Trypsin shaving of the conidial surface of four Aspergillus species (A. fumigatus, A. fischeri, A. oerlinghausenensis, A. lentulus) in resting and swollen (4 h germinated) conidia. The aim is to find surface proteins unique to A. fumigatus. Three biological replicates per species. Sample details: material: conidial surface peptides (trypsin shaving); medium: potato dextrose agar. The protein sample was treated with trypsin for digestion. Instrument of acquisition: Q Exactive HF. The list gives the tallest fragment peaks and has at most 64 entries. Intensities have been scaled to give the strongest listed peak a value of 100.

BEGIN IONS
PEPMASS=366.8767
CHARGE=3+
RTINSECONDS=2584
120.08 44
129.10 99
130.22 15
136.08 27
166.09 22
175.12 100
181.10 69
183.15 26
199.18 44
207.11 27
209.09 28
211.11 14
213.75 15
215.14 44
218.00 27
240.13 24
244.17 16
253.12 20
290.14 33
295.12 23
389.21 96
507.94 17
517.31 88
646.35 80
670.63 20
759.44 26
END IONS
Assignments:
y1 +R	175.12
y2 +D	290.14
y3 +V	389.21
y4 +K	517.31
y5 +E	646.35
y6 +L	759.44
b2-H2O	209.09
Top hit: EPLLEKVDR, 99%
Modifications: none
Elemental formula: C48H83N13O16
Theoretical neutral mass: 1097.6081 Da
Cleavages seen: 6 of 8
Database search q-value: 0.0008
Precursor neutral mass: 1097.608 Da
Residues whose order the peaks leave open: E1-L3